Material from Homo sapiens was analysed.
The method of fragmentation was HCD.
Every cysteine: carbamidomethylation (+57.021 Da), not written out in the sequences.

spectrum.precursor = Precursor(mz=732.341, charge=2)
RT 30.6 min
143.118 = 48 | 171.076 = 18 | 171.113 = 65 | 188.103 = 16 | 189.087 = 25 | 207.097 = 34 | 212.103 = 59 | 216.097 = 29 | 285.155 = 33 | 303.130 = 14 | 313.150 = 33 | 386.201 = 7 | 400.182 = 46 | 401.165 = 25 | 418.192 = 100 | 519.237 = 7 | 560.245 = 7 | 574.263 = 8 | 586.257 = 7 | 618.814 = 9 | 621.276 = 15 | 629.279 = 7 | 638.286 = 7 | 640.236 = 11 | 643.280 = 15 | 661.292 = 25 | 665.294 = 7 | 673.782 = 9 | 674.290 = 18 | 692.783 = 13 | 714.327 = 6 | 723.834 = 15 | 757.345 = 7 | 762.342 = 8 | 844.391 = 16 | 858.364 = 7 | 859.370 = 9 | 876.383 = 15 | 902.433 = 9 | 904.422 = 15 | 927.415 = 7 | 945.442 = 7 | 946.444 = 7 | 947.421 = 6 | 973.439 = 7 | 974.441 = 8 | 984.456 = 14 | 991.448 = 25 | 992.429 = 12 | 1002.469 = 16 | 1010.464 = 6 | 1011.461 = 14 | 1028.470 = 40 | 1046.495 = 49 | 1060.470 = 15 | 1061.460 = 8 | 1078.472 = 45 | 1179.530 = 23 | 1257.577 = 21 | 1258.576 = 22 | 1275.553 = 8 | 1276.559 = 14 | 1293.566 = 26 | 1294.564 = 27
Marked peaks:
207.097  y2
418.192  y4
519.237  y5
757.345  y7
904.422  y8
991.448  y9
1078.472  y10
1179.530  y11
1293.566  y12
171.113  b2
285.155  b3
386.201  b4
844.391  b8
945.442  b9
1046.495  b10
1257.577  b12
189.087  y2-H2O
303.130  y3-H2O
400.182  y4-H2O
401.165  y4-NH3
973.439  y9-H2O
1060.470  y10-H2O
1061.460  y10-NH3
1275.553  y12-H2O
1276.559  y12-NH3
638.286  y12-H2O(2+)
674.290  y13-NH3(2+)
927.415  b9-H2O
1028.470  b10-H2O
143.118  a2
723.834  parent-NH3(2+)
188.103  internal NT-CO
212.103  internal PN
216.097  internal NT
313.150  internal TPN
946.444  b9 M+1
974.441  y9-H2O M+1
1258.576  b12 M+1
1294.564  y12 M+1
Putative IDs:
- VANTSSFHTTPNTS (99%)
Modified residues: none
Backbone bonds with an ion: 10 of 13
Protein: Mitotic checkpoint serine/threonine-protein kinase BUB1 (BUB1, O43683)
Protein positions: 432-445
Taxon: Homo sapiens